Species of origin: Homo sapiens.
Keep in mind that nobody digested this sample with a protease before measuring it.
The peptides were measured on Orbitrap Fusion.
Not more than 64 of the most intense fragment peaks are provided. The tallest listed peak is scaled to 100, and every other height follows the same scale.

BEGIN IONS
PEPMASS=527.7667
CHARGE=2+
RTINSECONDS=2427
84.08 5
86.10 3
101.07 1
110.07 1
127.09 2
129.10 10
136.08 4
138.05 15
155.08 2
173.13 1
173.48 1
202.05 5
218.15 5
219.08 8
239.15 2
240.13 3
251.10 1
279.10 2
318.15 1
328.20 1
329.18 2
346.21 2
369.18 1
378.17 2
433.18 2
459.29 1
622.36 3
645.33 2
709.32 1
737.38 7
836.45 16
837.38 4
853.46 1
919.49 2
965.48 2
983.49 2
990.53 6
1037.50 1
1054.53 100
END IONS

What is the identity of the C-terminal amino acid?
That is alanine (A).

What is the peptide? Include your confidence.
AM[+15.9949]VDYLQKA 0.99

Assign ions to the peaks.
parent = 1054.53; y7 = 836.45; b2 = 219.08; y6 = 737.38; y2 = 218.15; Imm-K-NH3 = 84.08; b7 = 837.38; Imm-Y = 136.08; Imm-L/I = 86.10; y5 = 622.36; b8 = 965.48; int VDY = 378.17; y8 = 983.49; y3 = 346.21; y3-NH3 = 329.18; y8-CH4SO = 919.49; b6-CH4SO = 645.33; b2-CH4SO = 155.08; b4 = 433.18; b3 = 318.15; y4 = 459.29; b6 = 709.32; Imm-Q = 101.07; y3-H2O = 328.20; b4-CH4SO = 369.18